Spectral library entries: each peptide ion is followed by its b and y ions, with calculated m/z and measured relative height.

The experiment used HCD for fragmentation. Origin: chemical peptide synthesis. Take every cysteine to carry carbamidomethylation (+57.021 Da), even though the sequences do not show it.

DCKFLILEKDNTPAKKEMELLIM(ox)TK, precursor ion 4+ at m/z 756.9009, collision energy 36
147.113 / 999 [y1]
248.160 / 515 [y2]
276.065 / 696 [b2]
395.196 / 545 [y3]
404.160 / 212 [b3]
508.280 / 363 [y4]
549.280 / 121 [b14³⁺]
551.228 / 484 [b4]
574.313 / 91 [b9²⁺]
621.364 / 303 [y5]
626.338 / 182 [y10²⁺]
631.826 / 91 [b10²⁺]
664.312 / 454 [b5]
669.360 / 91 [y17³⁺]
690.385 / 182 [y11²⁺]
712.374 / 212 [y18³⁺]
721.371 / 61 [b18³⁺]
725.904 / 91 [y12²⁺]
734.448 / 212 [y6]
739.371 / 242 [b12²⁺]
750.069 / 121 [y19³⁺]
774.430 / 394 [y13²⁺]
777.396 / 424 [b6]
824.954 / 91 [y14²⁺]
825.458 / 121 [y21³⁺]
863.491 / 151 [y7]
874.481 / 151 [y22³⁺]
890.480 / 242 [b7]
939.489 / 182 [y16²⁺]
994.531 / 212 [y8]
1003.537 / 151 [y17²⁺]
1123.574 / 212 [y9]
1124.600 / 182 [y19²⁺]

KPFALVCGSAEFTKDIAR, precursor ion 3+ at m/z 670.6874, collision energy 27
175.119 / 289 [y1]
226.155 / 421 [b2]
246.156 / 66 [y2]
352.208 / 118 [y6²⁺]
359.240 / 381 [y3]
373.223 / 158 [b3]
425.743 / 500 [y7²⁺]
444.261 / 118 [b4]
474.267 / 408 [y4]
490.264 / 184 [y8²⁺]
516.271 / 79 [b10²⁺]
525.783 / 105 [y9²⁺]
557.345 / 224 [b5]
580.792 / 66 [b11²⁺]
597.809 / 131 [y11²⁺]
602.362 / 381 [y5]
656.413 / 250 [b6]
677.825 / 684 [y12²⁺]
703.410 / 618 [y6]
727.359 / 565 [y13²⁺]
783.901 / 539 [y14²⁺]
819.419 / 434 [y15²⁺]
826.411 / 237 [b15²⁺]
850.478 / 473 [y7]
873.465 / 145 [b8]
892.954 / 723 [y16²⁺]
941.480 / 999 [y17²⁺]
960.497 / 118 [b9]
979.521 / 421 [y8]
1031.534 / 145 [b10]
1050.558 / 171 [y9]
1137.590 / 79 [y10]
1160.577 / 224 [b11]
1194.611 / 184 [y11]
1307.645 / 66 [b12]
1354.642 / 197 [y12]

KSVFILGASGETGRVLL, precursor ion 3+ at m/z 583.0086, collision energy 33
132.102 / 574 [y1]
216.134 / 43 [b2]
245.186 / 191 [y2]
315.203 / 64 [b3]
329.716 / 64 [y6²⁺]
344.723 / 85 [b6²⁺]
373.234 / 149 [b7²⁺]
408.753 / 43 [b8²⁺]
462.271 / 191 [b4]
500.355 / 43 [y4]
557.377 / 617 [y5]
575.355 / 723 [b5]
658.425 / 999 [y6]
688.439 / 213 [b6]
702.386 / 234 [b14²⁺]
745.461 / 404 [b7]
751.920 / 170 [b15²⁺]
787.467 / 255 [y7]
808.462 / 85 [b16²⁺]
816.498 / 276 [b8]
844.489 / 446 [y8]
903.530 / 64 [b9]
931.521 / 276 [y9]
960.551 / 64 [b10]
1002.558 / 21 [y10]
1059.579 / 128 [y11]
1089.594 / 43 [b11]

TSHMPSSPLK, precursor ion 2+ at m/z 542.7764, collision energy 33
147.113 / 340 [y1]
189.087 / 140 [b2]
260.197 / 140 [y2]
326.146 / 619 [b3]
357.250 / 220 [y3]
380.207 / 20 [y7²⁺]
413.182 / 30 [b8²⁺]
444.282 / 70 [y4]
448.737 / 509 [y8²⁺]
457.186 / 220 [b4]
492.253 / 140 [y9²⁺]
531.314 / 40 [y5]
628.366 / 999 [y6]
728.303 / 70 [b7]
759.407 / 440 [y7]
896.466 / 80 [y8]
938.440 / 70 [b9]